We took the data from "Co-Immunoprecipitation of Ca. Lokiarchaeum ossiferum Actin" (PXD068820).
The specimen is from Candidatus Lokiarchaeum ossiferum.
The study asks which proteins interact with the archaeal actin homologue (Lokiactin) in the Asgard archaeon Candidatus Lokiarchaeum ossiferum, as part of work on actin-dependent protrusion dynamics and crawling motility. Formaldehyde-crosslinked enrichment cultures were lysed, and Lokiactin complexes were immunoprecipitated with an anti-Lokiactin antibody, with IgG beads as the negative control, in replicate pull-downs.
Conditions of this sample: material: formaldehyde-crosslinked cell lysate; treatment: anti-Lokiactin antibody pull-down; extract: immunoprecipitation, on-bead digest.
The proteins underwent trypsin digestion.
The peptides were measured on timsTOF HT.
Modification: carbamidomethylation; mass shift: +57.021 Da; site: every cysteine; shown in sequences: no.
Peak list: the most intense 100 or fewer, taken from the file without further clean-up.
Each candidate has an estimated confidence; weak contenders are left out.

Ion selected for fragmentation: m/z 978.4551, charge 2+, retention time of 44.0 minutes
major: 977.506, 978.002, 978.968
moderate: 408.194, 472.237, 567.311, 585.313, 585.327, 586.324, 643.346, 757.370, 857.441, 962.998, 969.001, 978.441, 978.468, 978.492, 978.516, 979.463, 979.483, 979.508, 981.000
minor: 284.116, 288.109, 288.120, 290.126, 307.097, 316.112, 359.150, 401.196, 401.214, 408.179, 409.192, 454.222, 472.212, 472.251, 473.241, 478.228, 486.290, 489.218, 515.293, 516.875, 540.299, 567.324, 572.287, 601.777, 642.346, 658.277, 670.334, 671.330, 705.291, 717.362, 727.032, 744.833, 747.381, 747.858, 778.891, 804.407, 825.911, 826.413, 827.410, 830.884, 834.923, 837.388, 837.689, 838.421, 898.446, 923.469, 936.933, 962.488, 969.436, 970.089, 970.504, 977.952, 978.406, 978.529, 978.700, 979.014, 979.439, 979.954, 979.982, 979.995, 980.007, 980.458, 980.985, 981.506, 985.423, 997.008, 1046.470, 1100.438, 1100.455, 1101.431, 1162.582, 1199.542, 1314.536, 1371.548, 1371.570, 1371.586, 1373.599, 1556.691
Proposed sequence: SAEIALGDVDDEAYVTCK - high
Modifications: only the fixed ones | Formula: C82H130N20O33S | Calculated mass: 1954.8830 Da | Backbone bonds with an ion: 10 of 17 | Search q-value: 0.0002 | Protein: ribonucleoside-triphosphate reductase (thioredoxin) (NEF87_002930, A0ABY6HT05) | Residues: 372-389 | Neutral mass: 1954.896 Da | Stretches of unproven order: S1-E3, D11-A13, Y14-V15, T16-K18
Peak assignments: 288.120 [b3], 316.112 [int(DEA)], 401.196 [b4], 408.194 [y3], 454.222 [b5-H2O], 472.237 [b5], 473.241 [b5 13C], 567.311 [b6-H2O], 585.327 [b6], 642.346 [b7], 670.334 [y5], 757.370 [b8], 838.421 [b9-H2O], 969.436 [precursor-H2O^2], 978.441 [precursor^2], 985.423 [y8], 1100.455 [y9], 1199.542 [y10], 1314.536 [y11], 1371.570 [y12]